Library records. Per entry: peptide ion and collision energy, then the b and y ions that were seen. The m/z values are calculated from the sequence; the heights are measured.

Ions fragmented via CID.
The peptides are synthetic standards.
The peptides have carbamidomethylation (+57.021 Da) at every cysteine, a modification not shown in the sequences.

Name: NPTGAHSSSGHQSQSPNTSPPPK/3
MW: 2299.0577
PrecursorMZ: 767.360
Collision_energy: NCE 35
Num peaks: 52
244.166 3 y2
313.151 2 b3
333.154 1 b7(2+)
341.218 10 y3
370.172 2 b4
419.227 3 y8(2+)
420.186 4 b9(2+)
438.271 36 y4
441.209 5 b5
462.743 1 y9(2+)
517.226 10 b11(2+)
525.303 7 y5
570.288 1 y11(2+)
578.268 7 b6
581.255 31 b12(2+)
624.771 7 b13(2+)
626.351 6 y6
634.318 10 y12(2+)
665.300 6 b7
688.801 24 b14(2+)
702.847 2 y13(2+)
731.358 3 y14(2+)
732.317 38 b15(2+)
740.394 3 y7
752.332 2 b8
818.390 9 y16(2+)
837.446 48 y8
839.364 6 b9
861.906 26 y17(2+)
888.388 4 b18(2+)
896.386 4 b10
924.479 38 y9
930.435 40 y18(2+)
931.904 23 b19(2+)
965.954 17 y19(2+)
980.431 5 b20(2+)
994.464 100 y20(2+)
1028.957 3 b21(2+)
1033.445 15 b11
1044.988 24 y21(2+)
1052.537 15 y10
1077.483 1 b22(2+)
1093.515 1 y22(2+)
1139.569 32 y11
1161.503 1 b12
1267.628 6 y12
1376.594 1 b14
1404.687 1 y13
1461.708 1 y14
1463.626 1 b15
1548.740 1 y15
1560.679 1 b16

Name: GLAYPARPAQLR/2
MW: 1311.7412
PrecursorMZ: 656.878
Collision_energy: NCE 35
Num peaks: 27
242.150 47 b3
288.203 4 y2
365.206 1 b7(2+)
370.730 5 y6(2+)
405.213 4 b4
406.248 2 y7(2+)
416.262 3 y3
449.251 2 b9(2+)
454.775 41 y8(2+)
487.299 3 y4
502.266 4 b5
513.280 3 b10(2+)
536.307 59 y9(2+)
571.825 22 y10(2+)
573.303 4 b6
584.352 100 y5
628.367 21 y11(2+)
729.404 39 b7
740.453 2 y6
811.490 5 y7
826.457 1 b8
897.494 12 b9
908.542 22 y8
1025.553 19 b10
1071.606 5 y9
1138.637 64 b11
1142.643 1 y10

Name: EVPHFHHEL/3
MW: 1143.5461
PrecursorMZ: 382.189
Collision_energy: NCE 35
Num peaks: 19
132.102 1 y1
229.118 1 b2
232.119 1 b4(2+)
261.145 1 y2
268.135 1 y4(2+)
326.171 1 b3
341.669 4 y5(2+)
374.182 2 b6(2+)
398.203 1 y3
410.198 10 y6(2+)
442.712 1 b7(2+)
458.725 100 y7(2+)
463.230 1 b4
507.233 43 b8(2+)
610.298 1 b5
682.331 1 y5
819.390 1 y6
884.416 1 b7
916.442 1 y7

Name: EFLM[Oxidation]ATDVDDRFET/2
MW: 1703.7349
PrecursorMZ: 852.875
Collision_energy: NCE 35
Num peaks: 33
249.108 1 y2
277.118 4 b2
390.202 2 b3
396.177 2 y3
441.204 1 y7(2+)
537.238 4 b4
549.241 1 y9(2+)
552.278 9 y4
584.759 2 y10(2+)
608.275 6 b5
655.290 13 b11(2+)
658.277 5 y11(2+)
667.305 12 y5
709.323 6 b6
714.819 25 y12(2+)
728.824 9 b12(2+)
782.332 37 y6
788.353 8 y13(2+)
793.346 100 b13(2+)
824.349 24 b7
881.400 15 y7
923.418 12 b8
996.427 30 y8
1038.445 5 b9
1097.475 25 y9
1153.472 4 b10
1168.512 22 y10
1309.573 8 b11
1315.547 10 y11
1428.631 3 y12
1456.641 9 b12
1575.700 1 y13
1585.684 1 b13

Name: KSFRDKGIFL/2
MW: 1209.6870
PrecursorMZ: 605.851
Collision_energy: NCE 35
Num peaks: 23
216.134 1 b2
279.170 24 y2
289.189 1 y5(2+)
363.203 1 b3
381.716 2 b6(2+)
392.254 2 y3
410.227 2 b7(2+)
449.276 3 y4
466.769 44 b8(2+)
498.287 3 y8(2+)
519.304 5 b4
540.303 100 b9(2+)
541.803 33 y9(2+)
577.371 22 y5
634.331 22 b5
692.398 3 y6
762.426 16 b6
819.447 5 b7
848.499 1 y7
932.531 35 b8
995.567 4 y8
1079.600 1 b9
1082.599 11 y9

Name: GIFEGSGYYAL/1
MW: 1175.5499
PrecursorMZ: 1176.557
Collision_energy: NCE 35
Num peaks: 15
366.202 1 y3
447.224 1 b4
504.245 1 b5
529.266 1 y4
586.287 1 y5
591.277 2 b6
648.299 2 b7
673.319 3 y6
730.341 12 y7
811.362 28 b8
859.383 9 y8
974.425 67 b9
1006.452 24 y9
1045.463 100 b10
1119.536 1 y10

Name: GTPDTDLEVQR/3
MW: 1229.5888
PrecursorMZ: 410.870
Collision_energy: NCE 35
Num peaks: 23
152.092 1 y2(2+)
159.076 28 b2
175.119 9 y1
201.627 17 y3(2+)
256.129 1 b3
266.148 10 y4(2+)
303.178 25 y2
322.690 23 y5(2+)
371.156 4 b4
380.203 3 y6(2+)
402.246 78 y3
430.727 3 y7(2+)
472.204 2 b5
488.241 2 y8(2+)
531.289 17 y4
536.767 100 y9(2+)
587.231 4 b6
587.291 4 y10(2+)
644.373 2 y5
700.315 2 b7
759.400 1 y6
829.357 2 b8
928.426 1 b9

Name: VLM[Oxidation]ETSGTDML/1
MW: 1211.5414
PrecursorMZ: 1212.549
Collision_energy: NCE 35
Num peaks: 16
360.195 1 b3
378.169 1 y3
479.217 1 y4
489.238 1 b4
536.238 1 y5
590.285 11 b5
623.271 8 y6
677.317 11 b6
724.318 10 y7
734.339 7 b7
835.387 23 b8
853.361 7 y8
950.414 53 b9
1000.396 32 y9
1081.454 100 b10
1113.480 1 y10

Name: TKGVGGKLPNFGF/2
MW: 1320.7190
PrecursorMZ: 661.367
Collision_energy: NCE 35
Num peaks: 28
223.108 1 y2
230.150 13 b2
287.171 3 b3
370.176 5 y3
371.235 1 b8(2+)
386.240 14 b4
443.261 4 b5
476.782 3 b10(2+)
484.219 1 y4
500.283 4 b6
518.285 1 y10(2+)
546.795 1 y11(2+)
550.317 35 b11(2+)
578.827 28 b12(2+)
581.272 42 y5
610.843 16 y12(2+)
628.378 12 b7
694.356 14 y6
741.462 31 b8
822.451 4 y7
838.515 2 b9
879.472 16 y8
936.494 84 y9
952.557 10 b10
1035.562 13 y10
1092.584 100 y11
1099.626 1 b11
1156.647 1 b12

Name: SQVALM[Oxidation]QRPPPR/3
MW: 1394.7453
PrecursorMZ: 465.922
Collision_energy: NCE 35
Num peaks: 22
175.119 1 y1
185.116 1 y3(2+)
216.098 31 b2
233.642 1 y4(2+)
272.172 1 y2
311.693 1 y5(2+)
315.166 14 b3
369.224 1 y3
375.722 2 y6(2+)
386.203 3 b4
449.240 7 y7(2+)
499.287 1 b5
505.782 15 y8(2+)
514.271 1 b9(2+)
541.300 82 y9(2+)
562.798 1 b10(2+)
590.835 100 y10(2+)
646.323 2 b6
654.864 1 y11(2+)
750.437 1 y6
774.381 1 b7
930.483 1 b8

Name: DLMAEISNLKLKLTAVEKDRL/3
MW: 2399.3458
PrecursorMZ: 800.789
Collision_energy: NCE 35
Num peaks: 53
229.118 2 b2
266.166 1 y4(2+)
288.203 5 y2
360.159 7 b3
380.222 1 y6(2+)
403.230 3 y3
415.740 2 y7(2+)
431.196 6 b4
466.264 7 y8(2+)
522.806 6 y9(2+)
531.325 9 y4
558.292 2 b10(2+)
560.238 10 b5
586.854 4 y10(2+)
614.834 5 b11(2+)
643.396 8 y11(2+)
660.367 13 y5
673.323 6 b6
678.881 4 b12(2+)
707.443 10 y12(2+)
735.423 28 b13(2+)
759.436 17 y6
760.355 10 b7
763.985 18 y13(2+)
785.947 4 b14(2+)
821.007 12 y14(2+)
821.466 12 b15(2+)
830.473 14 y7
864.523 72 y15(2+)
874.398 1 b8
921.065 72 y16(2+)
931.521 21 y8
935.521 3 b17(2+)
985.586 69 y17(2+)
987.482 6 b9
999.569 6 b18(2+)
1021.104 100 y18(2+)
1044.605 12 y9
1057.082 5 b19(2+)
1086.625 49 y19(2+)
1115.577 1 b10
1135.133 2 b20(2+)
1172.700 5 y10
1228.661 5 b11
1285.784 4 y11
1356.755 2 b12
1413.879 1 y12
1469.840 1 b13
1526.963 1 y13
1570.887 1 b14
1641.924 1 b15
1728.038 1 y15
1740.993 1 b16

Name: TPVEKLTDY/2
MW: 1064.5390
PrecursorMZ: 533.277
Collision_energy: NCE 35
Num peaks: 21
182.081 8 y1
199.108 9 b2
297.108 11 y2
298.176 9 b3
320.171 1 y5(2+)
334.703 1 b6(2+)
385.226 1 b7(2+)
398.156 3 y3
427.219 6 b4
434.227 20 y7(2+)
442.740 30 b8(2+)
482.753 100 y8(2+)
511.240 6 y4
555.314 3 b5
639.335 14 y5
668.398 8 b6
768.377 31 y6
769.445 21 b7
867.446 35 y7
884.472 12 b8
964.499 4 y8

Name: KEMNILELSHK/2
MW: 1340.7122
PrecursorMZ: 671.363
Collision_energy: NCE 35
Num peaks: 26
258.145 6 b2
284.172 12 y2
365.202 3 b6(2+)
371.204 18 y3
389.185 7 b3
420.253 9 y7(2+)
477.274 8 y8(2+)
484.288 33 y4
486.265 16 b8(2+)
503.228 12 b4
529.781 15 b9(2+)
542.795 25 y9(2+)
598.311 64 b10(2+)
607.316 100 y10(2+)
613.330 29 y5
616.312 32 b5
726.414 61 y6
729.396 23 b6
839.499 19 y7
858.439 32 b7
953.541 20 y8
971.523 16 b8
1058.555 21 b9
1084.582 44 y9
1195.614 37 b10
1213.625 47 y10

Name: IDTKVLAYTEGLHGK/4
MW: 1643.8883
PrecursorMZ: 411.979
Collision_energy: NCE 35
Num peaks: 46
147.113 1 y1
152.097 1 y4(3+)
171.100 1 y3(2+)
171.104 1 y5(3+)
204.134 1 y2
214.119 1 y6(3+)
229.118 6 b2
247.801 1 y7(3+)
256.153 1 y5(2+)
279.168 1 b5(2+)
302.156 5 y8(3+)
320.674 1 y6(2+)
325.835 3 y9(3+)
330.166 1 b3
335.710 2 b6(2+)
341.193 2 y3
363.529 4 y10(3+)
371.198 12 y7(2+)
371.229 12 b7(2+)
439.250 2 y12(3+)
452.730 14 y8(2+)
452.761 14 b8(2+)
454.277 1 y4
458.261 1 b4
472.933 57 y13(3+)
481.261 1 b13(3+)
488.248 15 y9(2+)
503.284 2 b9(2+)
511.275 100 y14(3+)
511.299 100 y5
544.790 6 y10(2+)
557.329 2 b5
567.806 1 b10(2+)
594.325 5 y11(2+)
596.316 1 b11(2+)
640.341 2 y6
658.372 1 y12(2+)
670.413 1 b6
708.896 1 y13(2+)
741.389 3 y7
741.451 3 b7
904.452 1 y8
904.514 1 b8
975.489 1 y9
1005.562 1 b9
1191.626 1 b11